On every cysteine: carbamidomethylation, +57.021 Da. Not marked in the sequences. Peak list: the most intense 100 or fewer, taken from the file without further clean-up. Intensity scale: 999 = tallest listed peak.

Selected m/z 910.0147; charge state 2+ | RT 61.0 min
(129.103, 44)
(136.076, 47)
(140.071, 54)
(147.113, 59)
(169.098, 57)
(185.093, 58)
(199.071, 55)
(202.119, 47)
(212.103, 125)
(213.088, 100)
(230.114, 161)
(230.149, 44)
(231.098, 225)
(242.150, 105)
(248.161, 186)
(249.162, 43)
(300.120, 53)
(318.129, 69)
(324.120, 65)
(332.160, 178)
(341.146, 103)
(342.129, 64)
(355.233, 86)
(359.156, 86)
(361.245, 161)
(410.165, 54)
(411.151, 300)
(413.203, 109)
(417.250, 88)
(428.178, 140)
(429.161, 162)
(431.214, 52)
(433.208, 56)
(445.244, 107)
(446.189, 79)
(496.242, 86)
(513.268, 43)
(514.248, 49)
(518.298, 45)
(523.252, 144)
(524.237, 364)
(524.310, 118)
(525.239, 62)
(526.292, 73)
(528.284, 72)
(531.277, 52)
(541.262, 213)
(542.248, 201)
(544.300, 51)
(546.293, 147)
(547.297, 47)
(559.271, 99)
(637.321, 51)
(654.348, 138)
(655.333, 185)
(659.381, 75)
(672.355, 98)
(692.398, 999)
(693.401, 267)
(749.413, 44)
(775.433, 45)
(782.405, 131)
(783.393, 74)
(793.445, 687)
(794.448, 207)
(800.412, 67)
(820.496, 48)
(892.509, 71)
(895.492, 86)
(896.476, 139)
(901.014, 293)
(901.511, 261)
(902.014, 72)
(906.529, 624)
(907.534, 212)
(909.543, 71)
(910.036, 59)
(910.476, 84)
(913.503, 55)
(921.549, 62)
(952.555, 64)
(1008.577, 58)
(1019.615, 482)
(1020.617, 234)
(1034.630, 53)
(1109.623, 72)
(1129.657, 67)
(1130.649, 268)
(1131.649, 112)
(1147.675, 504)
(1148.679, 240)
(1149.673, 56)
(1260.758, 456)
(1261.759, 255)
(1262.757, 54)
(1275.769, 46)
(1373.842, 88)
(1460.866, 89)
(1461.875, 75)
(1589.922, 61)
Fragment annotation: y(1) at 147.113 | y(2) at 248.161 | y(3) at 361.245 | y(4) at 524.310 | y(6) at 692.398 | y(7) at 793.445 | y(8) at 906.529 | y(9) at 1019.615 | y(10) at 1147.675 | y(11) at 1260.758 | y(12) at 1373.842 | y(13) at 1460.866 | y(14) at 1589.922 | b(2) at 230.114 | b(3) at 359.156 | b(4) at 446.189 | b(5) at 559.271 | b(6) at 672.355 | b(7) at 800.412 | b(8) at 913.503 | y(1)-H2O at 129.103 | y(2)-H2O at 230.149 | y(7)-H2O at 775.433 | y(10)-H2O at 1129.657 | y(10)-NH3 at 1130.649 | b(2)-H2O at 212.103 | b(2)-NH3 at 213.088 | b(3)-H2O at 341.146 | b(3)-NH3 at 342.129 | b(4)-H2O at 428.178 | b(4)-NH3 at 429.161 | b(5)-H2O at 541.262 | b(5)-NH3 at 542.248 | b(6)-H2O at 654.348 | b(6)-NH3 at 655.333 | b(7)-H2O at 782.405 | b(7)-NH3 at 783.393 | b(8)-H2O at 895.492 | b(8)-NH3 at 896.476 | b(9)-H2O at 1008.577 | b(10)-H2O at 1109.623 | a(2) at 202.119 | a(5) at 531.277 | precursor-H2O++ at 901.014 | internal-PA at 169.098 | internal-TE at 231.098 | internal-LQ at 242.150 | internal-TES-H2O at 300.120 | internal-TES at 318.129 | internal-PAY at 332.160 | internal-LLQ at 355.233 | internal-TESL at 431.214 | internal-TPAY at 433.208 | internal-PAYI at 445.244 | internal-PAYIT at 546.293 | imm(Y) at 136.076 | y(2) iso1 at 249.162 | internal-PAYIT iso1 at 547.297 | y(6) iso1 at 693.401 | y(7) iso1 at 794.448 | precursor-H2O++ iso1 at 901.511 | precursor-H2O++ iso2 at 902.014 | y(8) iso1 at 907.534 | y(9) iso1 at 1020.617 | y(10)-NH3 iso1 at 1131.649 | y(10) iso1 at 1148.679 | y(10) iso2 at 1149.673 | y(11) iso1 at 1261.759 | y(11) iso2 at 1262.757 | y(13) iso1 at 1461.875
Likeliest peptide: QTESLLQLLTPAYITK (confidence 99%)
Modified residues: none
Calculated mass: 1818.0139 Da
Intensity explained: 82%
Protein: Sentrin-specific protease 8 (SENP8, Q96LD8)
Residues: 182-197
Order not fixed by the main ion series: Q1-T2, P11-A12

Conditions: The sample was taken from Homo sapiens. Fragmentation used: HCD.